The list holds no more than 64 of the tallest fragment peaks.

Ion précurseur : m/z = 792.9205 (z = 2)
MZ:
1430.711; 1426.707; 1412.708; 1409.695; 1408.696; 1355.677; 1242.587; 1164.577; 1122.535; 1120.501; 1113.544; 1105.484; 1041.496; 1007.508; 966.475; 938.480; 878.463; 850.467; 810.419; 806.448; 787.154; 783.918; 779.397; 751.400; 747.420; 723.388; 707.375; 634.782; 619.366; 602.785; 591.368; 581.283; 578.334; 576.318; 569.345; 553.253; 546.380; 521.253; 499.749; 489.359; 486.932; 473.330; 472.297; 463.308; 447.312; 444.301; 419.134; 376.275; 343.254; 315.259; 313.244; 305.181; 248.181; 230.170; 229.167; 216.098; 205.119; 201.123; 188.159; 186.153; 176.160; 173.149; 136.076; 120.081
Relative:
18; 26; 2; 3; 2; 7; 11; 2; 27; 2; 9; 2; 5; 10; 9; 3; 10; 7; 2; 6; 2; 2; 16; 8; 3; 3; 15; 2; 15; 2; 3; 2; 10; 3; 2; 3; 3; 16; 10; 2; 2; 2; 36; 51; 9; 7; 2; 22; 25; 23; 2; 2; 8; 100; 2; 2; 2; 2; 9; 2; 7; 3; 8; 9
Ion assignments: F immonium = 120.081, cleaved tag = 230.170, a1 = 315.259, b1 = 343.254, y1 = 376.275, a2 = 444.301, y2 = 463.308, b2 = 472.297, y3 = 578.334, a3 = 591.368, b3 = 619.366, y4 = 707.375, a4 = 751.400, b4 = 779.397, precursor-H2O²⁺ = 783.918, y5 = 806.448, a5 = 850.467, b5 = 878.463, y6 = 966.475, b6 = 1007.508, y7 = 1113.544, b7 = 1122.535, y8 = 1242.587
Proposed sequence: [TMT6plex]-IEFC[Carbamidomethyl]VEDSK[TMT6plex]
Match confidence: firm
Alternative assignments: none in contention
Modifications: a TMT 6/10/11-plex tag on the N-terminus, carbamidomethylation on C4 and a TMT 6/10/11-plex tag on K9
Formula: C64[13C]8H115N13[15N]2O22S
Monoisotopic mass: 1583.8271 Da
Mass error: -0.4 ppm
Matched intensity: 69%
Protein match: Prostaglandin E synthase 3 (PTGES3, Q15185)
Location: 17-25
Cleavage: one end was not made by the enzyme
Stretches of unproven order: none

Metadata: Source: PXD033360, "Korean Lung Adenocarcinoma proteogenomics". The sample material stems from Homo sapiens. The sample: material: lung tissue; clinical group: never-smoker lung adenocarcinoma without EGFR or ALK alteration; extract: tryptic peptides, high-pH reversed-phase fraction, global proteome; fraction: 12. Protein digestion was performed with trypsin. Spectra from Q Exactive, fragmentation method HCD.